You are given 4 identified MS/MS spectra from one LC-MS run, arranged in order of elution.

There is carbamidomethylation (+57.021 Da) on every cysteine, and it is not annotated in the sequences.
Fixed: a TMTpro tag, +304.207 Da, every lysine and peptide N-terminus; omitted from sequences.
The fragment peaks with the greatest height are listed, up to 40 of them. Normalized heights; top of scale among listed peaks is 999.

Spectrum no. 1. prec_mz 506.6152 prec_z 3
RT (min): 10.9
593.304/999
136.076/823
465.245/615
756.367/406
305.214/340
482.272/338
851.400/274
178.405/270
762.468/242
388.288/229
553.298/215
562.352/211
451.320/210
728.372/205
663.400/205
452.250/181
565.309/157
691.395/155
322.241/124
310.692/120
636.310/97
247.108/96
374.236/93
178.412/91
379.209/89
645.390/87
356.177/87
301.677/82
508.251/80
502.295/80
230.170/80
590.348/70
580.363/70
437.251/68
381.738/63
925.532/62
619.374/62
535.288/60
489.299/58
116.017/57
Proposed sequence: CQYVT(-h2o)EK
Estimated confidence: fairly high, 85%
Next best: something else, very low, 15%
Order not fixed by the main ion series: none
Labelled peaks:
136.076 immonium Y
305.214 intact tag
381.738 y4²⁺
437.251 a1
451.320 y1
465.245 b1
562.352 y2-H2O
565.309 a2
580.363 y2
593.304 b2
645.390 y3-H2O
663.400 y3
728.372 a3
756.367 b3
762.468 y4
925.532 y5

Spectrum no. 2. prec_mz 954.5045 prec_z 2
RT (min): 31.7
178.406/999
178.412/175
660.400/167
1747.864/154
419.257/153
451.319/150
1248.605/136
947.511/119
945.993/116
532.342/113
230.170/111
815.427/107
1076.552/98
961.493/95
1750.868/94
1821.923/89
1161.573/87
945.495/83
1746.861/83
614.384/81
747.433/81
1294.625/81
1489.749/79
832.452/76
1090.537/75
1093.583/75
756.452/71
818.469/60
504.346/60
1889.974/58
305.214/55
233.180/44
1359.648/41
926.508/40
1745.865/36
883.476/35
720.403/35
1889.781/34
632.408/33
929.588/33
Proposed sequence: NLQSAEEW(diox)YK
Estimated confidence: fairly high, 90%
Next best: none close
Order not fixed by the main ion series: none
Labelled peaks:
305.214 intact tag
419.257 b1
451.319 y1
504.346 a2
532.342 b2
614.384 y2
632.408 a3
660.400 b3
747.433 b4
815.427 y3-NH3
818.469 b5
832.452 y3
945.495 parent-H2O²⁺
945.993 parent-NH3²⁺
947.511 b6
961.493 y4
1076.552 b7
1090.537 y5
1161.573 y6
1248.605 y7
1294.625 b8
1359.648 y8-NH3
1489.749 y9

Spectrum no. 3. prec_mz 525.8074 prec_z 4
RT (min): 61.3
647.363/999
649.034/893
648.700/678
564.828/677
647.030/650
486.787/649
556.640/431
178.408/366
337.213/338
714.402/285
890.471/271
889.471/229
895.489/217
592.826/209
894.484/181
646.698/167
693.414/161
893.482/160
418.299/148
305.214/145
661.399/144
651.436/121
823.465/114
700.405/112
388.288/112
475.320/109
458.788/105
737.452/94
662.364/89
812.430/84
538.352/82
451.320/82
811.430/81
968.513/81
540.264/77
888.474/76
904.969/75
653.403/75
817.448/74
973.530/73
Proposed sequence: LGWVRPDLGELSK with a sodium ion in place of a proton (+21.982 Da) (unlocalised)
Estimated confidence: fairly high, 90%
Next best: none close
Labelled peaks:
305.214 intact tag
418.299 b1
451.320 y1
458.788 b5²⁺
475.320 b2
486.787 y6²⁺
538.352 y2
564.828 b7²⁺
592.826 y8²⁺
651.436 y3
661.399 b3
662.364 y9-NH3²⁺

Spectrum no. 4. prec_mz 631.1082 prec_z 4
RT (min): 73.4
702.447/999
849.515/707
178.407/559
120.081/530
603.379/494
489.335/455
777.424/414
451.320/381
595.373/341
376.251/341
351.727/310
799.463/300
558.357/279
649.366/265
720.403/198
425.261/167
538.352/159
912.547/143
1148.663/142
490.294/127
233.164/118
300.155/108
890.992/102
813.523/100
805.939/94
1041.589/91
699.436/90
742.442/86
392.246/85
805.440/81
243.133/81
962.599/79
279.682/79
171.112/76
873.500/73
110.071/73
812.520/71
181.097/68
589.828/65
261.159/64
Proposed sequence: AICAGPTALLAHEIGFGSK
Estimated confidence: high, 99%
Next best: none close
Specificity: one end was not made by the enzyme; Order not fixed by the main ion series: P6-A11
Labelled peaks:
110.071 immonium H
120.081 immonium F
171.112 internal-IG
243.133 internal-EI
300.155 internal-EIG
376.251 b1
451.320 y1
489.335 b2
538.352 y2
589.828 y8²⁺
595.373 y3
649.366 b3
720.403 b4
742.442 y4
777.424 b5
799.463 y5
805.440 b13²⁺
805.939 b13²⁺ iso1
912.547 y6
1041.589 y7

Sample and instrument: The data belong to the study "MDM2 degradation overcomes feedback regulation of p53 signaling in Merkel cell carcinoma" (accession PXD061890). Organism of origin: Homo sapiens. Protein cleavage by trypsin. The instrument in this experiment was Orbitrap Fusion Lumos; ions were fragmented by HCD.